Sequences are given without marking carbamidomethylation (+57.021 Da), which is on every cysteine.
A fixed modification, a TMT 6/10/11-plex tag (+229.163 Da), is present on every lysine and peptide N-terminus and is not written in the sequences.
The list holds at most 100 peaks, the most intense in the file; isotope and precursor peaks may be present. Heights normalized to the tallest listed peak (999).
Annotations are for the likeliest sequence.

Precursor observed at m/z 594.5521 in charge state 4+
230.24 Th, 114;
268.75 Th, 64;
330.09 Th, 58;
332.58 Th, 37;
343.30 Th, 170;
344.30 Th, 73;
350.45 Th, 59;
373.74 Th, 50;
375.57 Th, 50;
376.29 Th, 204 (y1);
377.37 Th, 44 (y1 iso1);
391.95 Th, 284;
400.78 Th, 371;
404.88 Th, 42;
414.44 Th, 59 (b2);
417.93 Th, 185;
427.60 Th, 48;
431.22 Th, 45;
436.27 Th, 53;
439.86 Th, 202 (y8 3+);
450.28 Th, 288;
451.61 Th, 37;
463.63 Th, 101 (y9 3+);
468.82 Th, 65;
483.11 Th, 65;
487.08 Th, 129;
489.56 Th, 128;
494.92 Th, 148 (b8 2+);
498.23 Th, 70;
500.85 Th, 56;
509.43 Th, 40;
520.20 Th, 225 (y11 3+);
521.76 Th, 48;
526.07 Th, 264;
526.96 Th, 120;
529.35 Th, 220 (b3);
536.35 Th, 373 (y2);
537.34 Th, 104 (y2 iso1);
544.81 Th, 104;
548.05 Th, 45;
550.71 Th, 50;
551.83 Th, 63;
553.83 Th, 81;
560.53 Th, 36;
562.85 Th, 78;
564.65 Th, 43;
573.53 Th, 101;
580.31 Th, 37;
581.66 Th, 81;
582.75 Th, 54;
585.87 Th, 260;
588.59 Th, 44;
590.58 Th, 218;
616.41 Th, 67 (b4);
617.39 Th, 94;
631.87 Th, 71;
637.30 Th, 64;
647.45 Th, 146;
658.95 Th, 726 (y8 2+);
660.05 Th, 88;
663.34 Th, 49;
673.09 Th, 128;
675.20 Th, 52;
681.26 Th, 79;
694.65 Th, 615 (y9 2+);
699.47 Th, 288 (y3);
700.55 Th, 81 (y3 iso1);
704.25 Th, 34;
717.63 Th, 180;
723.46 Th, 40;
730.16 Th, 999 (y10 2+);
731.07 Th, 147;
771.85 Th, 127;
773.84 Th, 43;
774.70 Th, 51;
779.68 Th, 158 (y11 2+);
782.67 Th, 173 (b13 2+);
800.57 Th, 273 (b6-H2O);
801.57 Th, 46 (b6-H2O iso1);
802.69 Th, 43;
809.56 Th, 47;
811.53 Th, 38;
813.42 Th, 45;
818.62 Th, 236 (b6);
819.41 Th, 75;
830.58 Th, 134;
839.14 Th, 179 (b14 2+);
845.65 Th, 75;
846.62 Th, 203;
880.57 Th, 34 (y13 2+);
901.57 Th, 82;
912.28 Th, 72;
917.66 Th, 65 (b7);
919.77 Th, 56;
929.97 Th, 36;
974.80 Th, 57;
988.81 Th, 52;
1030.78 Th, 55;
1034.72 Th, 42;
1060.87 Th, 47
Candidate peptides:
* ALDSTTVAAHESEIYCK with a sodium ion in place of a proton (+21.982 Da); the site is not settled - 90%
Precursor neutral mass: 2374.179 Da

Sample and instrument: Origin (species): Mus musculus. Digestion protease: trypsin. Spectra were recorded on Orbitrap Fusion using CID fragmentation. Fragments were measured at unit resolution, so match them within 0.5 m/z.